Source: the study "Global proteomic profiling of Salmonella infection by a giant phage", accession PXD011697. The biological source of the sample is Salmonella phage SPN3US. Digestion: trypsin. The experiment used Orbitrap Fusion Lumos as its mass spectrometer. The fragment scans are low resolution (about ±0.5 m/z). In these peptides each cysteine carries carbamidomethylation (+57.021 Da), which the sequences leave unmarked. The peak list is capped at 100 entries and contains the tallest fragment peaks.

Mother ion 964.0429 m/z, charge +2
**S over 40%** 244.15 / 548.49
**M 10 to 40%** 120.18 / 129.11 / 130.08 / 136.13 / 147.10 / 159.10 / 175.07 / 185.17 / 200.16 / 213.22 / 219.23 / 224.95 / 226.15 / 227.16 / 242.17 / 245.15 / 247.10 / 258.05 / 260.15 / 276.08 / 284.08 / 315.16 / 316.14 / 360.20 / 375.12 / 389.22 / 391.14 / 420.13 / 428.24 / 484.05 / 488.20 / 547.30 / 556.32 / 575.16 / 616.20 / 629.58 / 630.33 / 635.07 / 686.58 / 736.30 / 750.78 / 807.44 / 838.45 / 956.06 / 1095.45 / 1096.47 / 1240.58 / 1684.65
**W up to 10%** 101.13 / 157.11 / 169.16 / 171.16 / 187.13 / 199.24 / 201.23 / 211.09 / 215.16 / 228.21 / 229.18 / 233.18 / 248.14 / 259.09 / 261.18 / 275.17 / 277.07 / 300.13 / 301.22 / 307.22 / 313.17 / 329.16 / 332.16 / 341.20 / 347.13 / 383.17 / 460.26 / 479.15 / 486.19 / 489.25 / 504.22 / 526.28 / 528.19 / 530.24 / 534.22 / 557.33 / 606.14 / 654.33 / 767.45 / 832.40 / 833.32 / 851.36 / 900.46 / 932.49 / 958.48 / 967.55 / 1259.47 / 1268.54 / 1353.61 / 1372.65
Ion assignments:
a1 or y1-H2O 129.11
Imm-Y 136.13
y1 147.10
y2-H2O 226.15
y2 244.15
y3 315.16
y4 428.24
b5 526.28
b10^2 548.49
y5 556.32
b6 654.33
b12^2 686.58
b7 767.45
y7 832.40
b8 838.45
b10 1095.45
b11-H2O 1240.58
b12-H2O 1353.61
Candidate: RGALQQLAQEYLQLAPK, almost certain
PTMs: none; Monoisotopic mass: 1926.0687 Da; Precursor error: +1.3 ppm; Bond coverage: 10 of 16; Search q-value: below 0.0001; Protein: Putative virion structural protein 23 (SPN3US_0245, G5DEY8)